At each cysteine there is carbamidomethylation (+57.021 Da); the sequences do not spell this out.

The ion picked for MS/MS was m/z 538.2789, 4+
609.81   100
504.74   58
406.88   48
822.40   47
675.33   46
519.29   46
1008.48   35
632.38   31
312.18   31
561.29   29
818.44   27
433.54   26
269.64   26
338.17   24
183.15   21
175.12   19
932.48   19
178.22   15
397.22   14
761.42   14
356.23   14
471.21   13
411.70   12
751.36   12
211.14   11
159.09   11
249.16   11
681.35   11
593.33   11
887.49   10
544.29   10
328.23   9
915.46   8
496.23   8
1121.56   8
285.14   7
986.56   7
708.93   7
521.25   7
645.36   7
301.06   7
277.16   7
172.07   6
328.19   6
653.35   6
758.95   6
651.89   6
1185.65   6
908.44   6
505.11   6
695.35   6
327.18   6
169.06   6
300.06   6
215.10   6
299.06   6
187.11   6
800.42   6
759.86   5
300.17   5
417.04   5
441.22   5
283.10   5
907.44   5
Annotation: y1 175.12 | y2 312.18 | y3 441.22 | y4 2+ 269.64 | y5 675.33 | y5 2+ 338.17 | y6 822.40 | y6 2+ 411.70 | y7 1008.48 | y7 2+ 504.74 | y8 1121.56 | y8 2+ 561.29 | y9 2+ 609.81 | y9 3+ 406.88 | y11 2+ 695.35 | y12 2+ 759.86 | b2 356.23 | b3 519.29 | b4 632.38 | b5 761.42 | b6 818.44 | b7 932.48 | y4-NH3 521.25 | y7-NH3 2+ 496.23 | y12-NH3 2+ 751.36 | b6-H2O 800.42 | b7-NH3 915.46 | a2 328.23 | GN internal 172.07 | PL-CO internal 183.15 | PL internal 211.14 | LY-CO internal 249.16 | LY internal 277.16 | FH internal 285.14 | LW internal 300.17 | PLW internal 397.22 | WFH internal 471.21 | PLWF internal 544.29 | PLWFH internal 681.35 | imm(W) 159.09
Best candidate: K[GG]LYLEGNPLWFHPEHR, very high
PTMs: a diglycine remnant of ubiquitin on K1; Formula: C101H144N28O25; Theoretical neutral mass: 2149.0857 Da; Mass error: +0.3 ppm; Bond coverage: 14 of 15; Taxon: Homo sapiens

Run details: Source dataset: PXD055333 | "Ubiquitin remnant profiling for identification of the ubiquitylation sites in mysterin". The sample analysed here came from Homo sapiens. Sample details: strain: HEK293T; material: cells; genotype: mysterin RING finger mutant (H4014N) overexpression; extract: K-ε-GG ubiquitin remnant peptide enrichment. Digestion was done with trypsin. Run on Orbitrap Fusion Lumos, fragmented with HCD.